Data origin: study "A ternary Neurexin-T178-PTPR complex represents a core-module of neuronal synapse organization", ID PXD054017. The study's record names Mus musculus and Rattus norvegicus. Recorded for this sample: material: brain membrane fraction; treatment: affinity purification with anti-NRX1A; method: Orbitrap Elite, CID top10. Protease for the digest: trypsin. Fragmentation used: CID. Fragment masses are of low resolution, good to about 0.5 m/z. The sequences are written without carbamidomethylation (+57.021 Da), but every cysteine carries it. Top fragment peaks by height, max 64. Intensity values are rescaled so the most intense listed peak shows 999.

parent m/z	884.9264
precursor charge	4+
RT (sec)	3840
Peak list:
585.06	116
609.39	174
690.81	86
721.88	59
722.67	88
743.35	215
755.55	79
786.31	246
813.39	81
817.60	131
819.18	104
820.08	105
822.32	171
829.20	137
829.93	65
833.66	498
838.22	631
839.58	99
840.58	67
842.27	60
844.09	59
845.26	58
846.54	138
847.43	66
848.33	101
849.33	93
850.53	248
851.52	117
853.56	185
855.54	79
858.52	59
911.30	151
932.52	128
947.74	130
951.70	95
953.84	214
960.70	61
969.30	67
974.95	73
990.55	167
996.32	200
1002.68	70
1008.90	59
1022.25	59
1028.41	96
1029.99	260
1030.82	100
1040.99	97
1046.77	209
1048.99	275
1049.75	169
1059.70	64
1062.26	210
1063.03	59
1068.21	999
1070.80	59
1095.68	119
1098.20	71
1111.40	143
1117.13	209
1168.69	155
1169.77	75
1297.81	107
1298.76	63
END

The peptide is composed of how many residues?
Residues: 32.

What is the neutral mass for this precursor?
Neutral mass: 3535.676 Da; formula: (m/z − 1.00728) × 4.

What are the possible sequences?
1. TSM(ox)GGTQQQFVEGVRM(ox)EEIVEGCTGALHILAR - 99%

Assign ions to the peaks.
585.06 y11^2; 609.39 y5; 722.67 y6; 743.35 y20^3; 755.55 y14^2; 786.31 y21^3; 820.08 y15^2; 850.53 y8; 851.52 y8+i; 951.70 y9; 953.84 y25^3; 1068.21 y29^3; 1117.13 y30^3; 1168.69 y11; 1169.77 y11+i; 1297.81 y12; 1298.76 y12+i

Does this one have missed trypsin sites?
Cleavage did not occur after R15; the total is 1.

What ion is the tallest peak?
At m/z 1068.21: y29^3, corresponding to the last 29 residues (GGTQQQFVEGVRMEEIVEGCTGALHILAR), charge 3+.